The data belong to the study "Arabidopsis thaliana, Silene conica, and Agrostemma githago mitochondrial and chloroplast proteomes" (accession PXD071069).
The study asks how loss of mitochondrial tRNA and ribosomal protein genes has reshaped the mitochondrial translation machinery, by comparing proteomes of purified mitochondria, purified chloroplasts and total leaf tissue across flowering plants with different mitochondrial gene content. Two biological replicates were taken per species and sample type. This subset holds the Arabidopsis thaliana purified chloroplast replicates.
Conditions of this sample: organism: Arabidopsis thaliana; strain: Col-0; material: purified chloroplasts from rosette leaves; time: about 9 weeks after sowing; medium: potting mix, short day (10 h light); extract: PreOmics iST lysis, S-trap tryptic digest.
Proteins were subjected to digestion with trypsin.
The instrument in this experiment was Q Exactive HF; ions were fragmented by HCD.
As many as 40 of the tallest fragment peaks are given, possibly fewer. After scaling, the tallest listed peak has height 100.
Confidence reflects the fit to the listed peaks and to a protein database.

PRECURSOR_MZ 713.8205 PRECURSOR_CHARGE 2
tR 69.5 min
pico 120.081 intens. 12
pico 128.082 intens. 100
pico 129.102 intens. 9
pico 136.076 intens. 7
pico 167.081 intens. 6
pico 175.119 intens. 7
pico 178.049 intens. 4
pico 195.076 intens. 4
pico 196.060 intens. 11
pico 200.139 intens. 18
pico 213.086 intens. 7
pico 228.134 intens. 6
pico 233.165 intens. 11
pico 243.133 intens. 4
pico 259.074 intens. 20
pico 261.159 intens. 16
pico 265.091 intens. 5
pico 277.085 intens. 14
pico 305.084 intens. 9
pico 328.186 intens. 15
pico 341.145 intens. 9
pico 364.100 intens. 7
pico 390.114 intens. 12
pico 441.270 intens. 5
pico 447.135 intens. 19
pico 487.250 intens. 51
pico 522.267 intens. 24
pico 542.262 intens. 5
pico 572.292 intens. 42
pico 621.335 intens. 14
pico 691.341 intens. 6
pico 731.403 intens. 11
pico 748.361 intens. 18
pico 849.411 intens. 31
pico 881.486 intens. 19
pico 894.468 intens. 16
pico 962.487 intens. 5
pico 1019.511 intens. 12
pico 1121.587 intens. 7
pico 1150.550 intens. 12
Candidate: EM(+15.99)MGLTGGFPGGEK (confidence 0.99)
Formula: C60H95N15O21S2
Precursor mass error: -0.3 ppm
Intensity explained: 39%
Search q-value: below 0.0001
Precursor neutral mass: 1425.626 Da
Residues whose order the peaks leave open: E1-M2, G8-F9, P10-K14
Annotated peaks: immonium F = 120.081 | y1-H2O = 129.102 | b2-CH4SO = 213.086 | b2-H2O = 259.074 | b2 = 277.085 | internal PGGE = 341.145 | b3-H2O = 390.114 | b4-H2O = 447.135 | y5 = 487.250 | y7 = 691.341 | y8 = 748.361 | y9 = 849.411 | y10 = 962.487 | y11 = 1019.511 | y12 = 1150.550